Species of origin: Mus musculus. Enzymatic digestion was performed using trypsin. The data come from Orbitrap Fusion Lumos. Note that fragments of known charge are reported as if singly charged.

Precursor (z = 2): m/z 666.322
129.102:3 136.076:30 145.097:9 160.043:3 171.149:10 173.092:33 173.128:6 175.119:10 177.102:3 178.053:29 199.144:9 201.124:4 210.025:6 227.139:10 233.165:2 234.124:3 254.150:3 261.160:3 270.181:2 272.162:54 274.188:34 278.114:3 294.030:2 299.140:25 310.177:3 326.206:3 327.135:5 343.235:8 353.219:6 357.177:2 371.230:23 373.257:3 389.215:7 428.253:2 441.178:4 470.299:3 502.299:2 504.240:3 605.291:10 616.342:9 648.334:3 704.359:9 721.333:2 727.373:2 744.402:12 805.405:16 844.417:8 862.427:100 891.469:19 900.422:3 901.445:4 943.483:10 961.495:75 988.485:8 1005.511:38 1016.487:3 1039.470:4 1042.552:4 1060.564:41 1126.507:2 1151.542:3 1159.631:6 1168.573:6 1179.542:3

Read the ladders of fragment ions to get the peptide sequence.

Precursor neutral mass is 1330.629 Da (m/z 666.322, charge state 2+).

From the C-terminus, the y series, with water plus one proton (19.018) as its origin:
y1 175.119: +156.101 = R
y2 274.188: +99.069 = V
y3 373.257: +99.069 = V
y4 502.299: +129.042 = E
y5 616.342: +114.043 = N
y6 744.402: +128.060 = Q
y7 891.469: +147.067 = F
y8 1005.511: +114.042 = N
y9 1168.573: +163.062 = Y
What remains between the final y ion and the whole peptide (MH+)? 163.06 = Y

b series, reading in from the N-terminus, initial value a proton (1.007):
b2 327.135: +326.128 = tentatively Y + Y
b3 441.178: +114.043 = N

Peptide match YYNFQNEVVR; calc. mass 1330.631 Da.

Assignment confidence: 0.99
Annotated peaks: 136.08 is Y immonium, 175.12 is y1, 274.19 is y2, 299.14 is a2, 327.14 is b2, 373.26 is y3, 441.18 is b3, 502.30 is y4, 616.34 is y5, 727.37 is y6-NH3, 744.40 is y6, 891.47 is y7, 988.49 is y8-NH3, 1005.51 is y8, 1151.54 is y9-NH3, 1168.57 is y9